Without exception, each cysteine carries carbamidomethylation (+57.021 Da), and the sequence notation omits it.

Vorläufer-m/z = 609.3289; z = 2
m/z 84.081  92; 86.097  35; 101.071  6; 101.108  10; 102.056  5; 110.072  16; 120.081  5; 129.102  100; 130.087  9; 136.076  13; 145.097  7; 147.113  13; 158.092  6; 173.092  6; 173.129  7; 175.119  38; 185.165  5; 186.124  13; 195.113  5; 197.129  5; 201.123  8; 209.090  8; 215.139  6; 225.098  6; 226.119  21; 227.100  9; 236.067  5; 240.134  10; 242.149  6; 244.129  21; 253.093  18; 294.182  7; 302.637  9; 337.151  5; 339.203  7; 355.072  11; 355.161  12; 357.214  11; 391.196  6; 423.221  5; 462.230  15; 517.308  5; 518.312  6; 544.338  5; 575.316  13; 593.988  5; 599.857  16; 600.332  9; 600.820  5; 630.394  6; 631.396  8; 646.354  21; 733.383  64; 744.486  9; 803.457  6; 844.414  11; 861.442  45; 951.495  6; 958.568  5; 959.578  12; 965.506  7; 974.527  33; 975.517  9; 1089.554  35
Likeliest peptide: KDIQSAIASER [confident]
Modifications: none
Elemental formula: C50H88N16O19
Explained intensity: 55%
Bond coverage: 9 of 10
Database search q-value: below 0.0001
From protein: dynamin GTPase (EmuJ_000105900, A0A087VYT3)
Observed mass: 1216.643 Da
Peak annotations: 84.081 is imm. K-NH3, 733.383 is y7, 861.442 is y8, 175.119 is y1, 86.097 is imm. L/I, 1089.554 is y10, 974.527 is y9, 226.119 is b2-H2O, 646.354 is y6, 244.129 is b2, 462.230 is y4, 575.316 is y5, 357.214 is b3, 844.414 is y8-NH3, 101.108 is a1, 227.100 is b2-NH3, 339.203 is b3-H2O, 242.149 is internal-IQ, 158.092 is y1-NH3, 101.071 is imm. Q, 391.196 is y3, 102.056 is imm. E, 600.820 is parent-NH3(2+)

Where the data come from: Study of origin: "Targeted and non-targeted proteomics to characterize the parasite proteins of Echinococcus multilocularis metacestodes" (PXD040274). The sample was sourced from Echinococcus multilocularis. Recorded for this sample: material: metacestode vesicle tissue; method: nanoLC C18, Q Exactive, data-dependent label-free. Proteolysis: trypsin. Fragmented by HCD.